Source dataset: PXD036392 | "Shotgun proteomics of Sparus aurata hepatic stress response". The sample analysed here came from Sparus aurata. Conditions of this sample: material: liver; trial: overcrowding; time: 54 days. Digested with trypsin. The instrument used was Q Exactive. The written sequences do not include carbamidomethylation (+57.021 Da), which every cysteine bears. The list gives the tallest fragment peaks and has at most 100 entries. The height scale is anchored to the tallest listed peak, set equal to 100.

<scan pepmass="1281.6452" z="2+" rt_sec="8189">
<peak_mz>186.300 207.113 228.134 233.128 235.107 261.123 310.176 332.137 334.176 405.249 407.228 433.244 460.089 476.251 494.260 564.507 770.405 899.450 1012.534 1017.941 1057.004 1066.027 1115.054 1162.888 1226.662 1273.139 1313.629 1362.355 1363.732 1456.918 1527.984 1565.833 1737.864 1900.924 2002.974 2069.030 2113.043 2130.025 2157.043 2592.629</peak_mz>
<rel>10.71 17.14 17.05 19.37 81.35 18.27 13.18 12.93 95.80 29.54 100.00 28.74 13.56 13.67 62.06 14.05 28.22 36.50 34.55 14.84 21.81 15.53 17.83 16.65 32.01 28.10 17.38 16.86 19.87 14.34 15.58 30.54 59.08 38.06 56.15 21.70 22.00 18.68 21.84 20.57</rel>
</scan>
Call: YAVVQTYGDTTHTLIEYLSPYK - 99%
Chemical formula: C119H176N26O37
Precursor mass error: +2.7 ppm
Bonds covered: 14 of 21
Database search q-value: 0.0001
Protein match: 4-hydroxyphenylpyruvate dioxygenase (hpda, A0A671TRB6)
Organism: Sparus aurata
Neutral mass: 2561.276 Da
Residues whose order the peaks leave open: Y1-A2, Q5-T6, G8-D9, T13-L14, Y17-L18, Y21-K22
Assignments:
407.228,y3
334.176,b3
235.107,b2
494.260,y4
1737.864,y15
1900.924,y16
899.450,y7
1012.534,y8
1226.662,y10
1565.833,y13
405.249,a4
433.244,b4
770.405,y6
1273.139,prec-NH3++
1057.004,y18-NH3++
2069.030,b18
1363.732,y11
233.128,PY-CO internal
2130.025,y18
261.123,PY internal
1115.054,y19++
207.113,a2
228.134,VQ internal
476.251,y4-H2O
310.176,y2